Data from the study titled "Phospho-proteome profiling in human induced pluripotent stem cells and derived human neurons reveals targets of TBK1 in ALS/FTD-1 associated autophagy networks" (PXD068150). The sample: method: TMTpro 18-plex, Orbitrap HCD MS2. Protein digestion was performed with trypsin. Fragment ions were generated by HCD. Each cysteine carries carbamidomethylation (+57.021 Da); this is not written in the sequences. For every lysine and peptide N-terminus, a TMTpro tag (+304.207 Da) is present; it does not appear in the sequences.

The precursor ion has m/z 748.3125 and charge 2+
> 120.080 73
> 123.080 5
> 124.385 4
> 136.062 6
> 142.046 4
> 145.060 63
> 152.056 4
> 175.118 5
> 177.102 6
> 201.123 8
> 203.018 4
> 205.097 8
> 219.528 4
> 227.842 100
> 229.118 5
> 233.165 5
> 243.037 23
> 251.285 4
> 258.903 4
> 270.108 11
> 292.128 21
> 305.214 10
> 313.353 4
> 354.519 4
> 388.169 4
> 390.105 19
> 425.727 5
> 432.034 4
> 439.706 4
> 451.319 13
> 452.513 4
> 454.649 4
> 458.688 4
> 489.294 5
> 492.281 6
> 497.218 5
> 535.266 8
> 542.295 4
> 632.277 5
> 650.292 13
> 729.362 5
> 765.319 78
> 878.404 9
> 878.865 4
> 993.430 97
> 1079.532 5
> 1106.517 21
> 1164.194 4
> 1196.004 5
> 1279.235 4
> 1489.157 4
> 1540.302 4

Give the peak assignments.
243.037 = y2, 390.105 = y3, 535.266 = b2, 650.292 = b3, 765.319 = b4, 878.404 = b5, 993.430 = b6, 1106.517 = b7, 145.060 = y2-H3PO4, 292.128 = y3-H3PO4, 632.277 = b3-H2O, 177.102 = FG-CO internal, 201.123 = DI-CO internal, 205.097 = FG internal, 229.118 = DI internal, 120.080 = imm. F, 305.214 = tag ion

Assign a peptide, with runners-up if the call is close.
DDDDIDLFGS(ph)
ID confidence: 99%

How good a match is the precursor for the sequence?
The mass error is +1.1 ppm, as the calculated m/z is 748.3117.

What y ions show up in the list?
y2 and y3.

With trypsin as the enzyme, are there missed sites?
No.

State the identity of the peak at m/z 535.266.
Peak at m/z 535.266, assigned b2: the first 2 residues (DD), charge 1+.